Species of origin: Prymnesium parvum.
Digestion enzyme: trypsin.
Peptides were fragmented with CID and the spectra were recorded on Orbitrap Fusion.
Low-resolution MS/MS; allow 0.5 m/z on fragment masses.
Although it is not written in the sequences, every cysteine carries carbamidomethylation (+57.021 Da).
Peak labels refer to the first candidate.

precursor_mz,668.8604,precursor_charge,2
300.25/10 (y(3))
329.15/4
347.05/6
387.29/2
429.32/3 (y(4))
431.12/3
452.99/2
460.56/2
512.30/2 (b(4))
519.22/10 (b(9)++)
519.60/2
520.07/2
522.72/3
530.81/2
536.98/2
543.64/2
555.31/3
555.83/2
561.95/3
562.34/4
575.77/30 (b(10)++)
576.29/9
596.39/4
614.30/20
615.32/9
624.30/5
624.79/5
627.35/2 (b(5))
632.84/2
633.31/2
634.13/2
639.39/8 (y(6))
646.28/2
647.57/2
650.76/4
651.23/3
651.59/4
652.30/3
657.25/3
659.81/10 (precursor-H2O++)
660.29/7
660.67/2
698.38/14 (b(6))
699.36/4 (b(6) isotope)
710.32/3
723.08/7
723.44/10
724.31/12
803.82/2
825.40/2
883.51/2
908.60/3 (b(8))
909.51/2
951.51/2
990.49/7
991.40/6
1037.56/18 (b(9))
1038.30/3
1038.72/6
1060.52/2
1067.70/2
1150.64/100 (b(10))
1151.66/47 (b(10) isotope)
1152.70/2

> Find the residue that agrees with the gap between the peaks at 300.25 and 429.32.
Here the gap is 129.07, a match for glutamate (E) with its residue mass of 129.04.

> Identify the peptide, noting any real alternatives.
RQNIDAPIELPA - 99%

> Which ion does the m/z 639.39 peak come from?
The peak at m/z 639.39 is the ion y(6), which here means the last 6 residues (PIELPA), charge 1+.